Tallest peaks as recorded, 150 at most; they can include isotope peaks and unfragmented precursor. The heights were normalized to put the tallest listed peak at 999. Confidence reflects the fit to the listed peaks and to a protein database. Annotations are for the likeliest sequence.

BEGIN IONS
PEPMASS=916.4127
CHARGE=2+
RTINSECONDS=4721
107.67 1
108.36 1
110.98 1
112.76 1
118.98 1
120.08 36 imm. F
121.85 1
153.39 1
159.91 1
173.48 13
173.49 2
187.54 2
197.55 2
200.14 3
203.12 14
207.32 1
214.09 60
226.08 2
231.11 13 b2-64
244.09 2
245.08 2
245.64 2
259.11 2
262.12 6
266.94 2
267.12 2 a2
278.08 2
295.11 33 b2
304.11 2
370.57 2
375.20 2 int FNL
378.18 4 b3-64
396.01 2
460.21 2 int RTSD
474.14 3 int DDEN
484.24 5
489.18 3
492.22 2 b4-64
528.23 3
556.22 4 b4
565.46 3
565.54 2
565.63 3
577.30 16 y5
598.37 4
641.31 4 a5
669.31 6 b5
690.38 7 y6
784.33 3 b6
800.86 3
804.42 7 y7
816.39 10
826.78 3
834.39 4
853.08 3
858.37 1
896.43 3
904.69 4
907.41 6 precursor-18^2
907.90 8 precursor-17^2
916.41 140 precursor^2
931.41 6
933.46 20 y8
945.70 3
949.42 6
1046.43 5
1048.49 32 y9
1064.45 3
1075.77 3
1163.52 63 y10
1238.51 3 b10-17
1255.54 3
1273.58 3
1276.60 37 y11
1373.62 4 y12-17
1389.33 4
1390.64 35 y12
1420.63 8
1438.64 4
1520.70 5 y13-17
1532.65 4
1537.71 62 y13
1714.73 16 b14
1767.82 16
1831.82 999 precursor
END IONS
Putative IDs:
- FM(ox)FNLDDENIRTSDV - 99%
Elemental formula: C78H118N20O29S
Calculated monoisotopic mass: 1830.8094 Da
Protein match: Pleckstrin homology domain-containing family A member 2 (PLEKHA2, Q9HB19)
Position in protein: 411-425
Species: Homo sapiens
Residues the ladder does not order: F1-M2, R11-D14

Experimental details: The biological source of the sample is Homo sapiens. No protease digestion was performed before the peptides were measured. Note that the instrument was Orbitrap Fusion.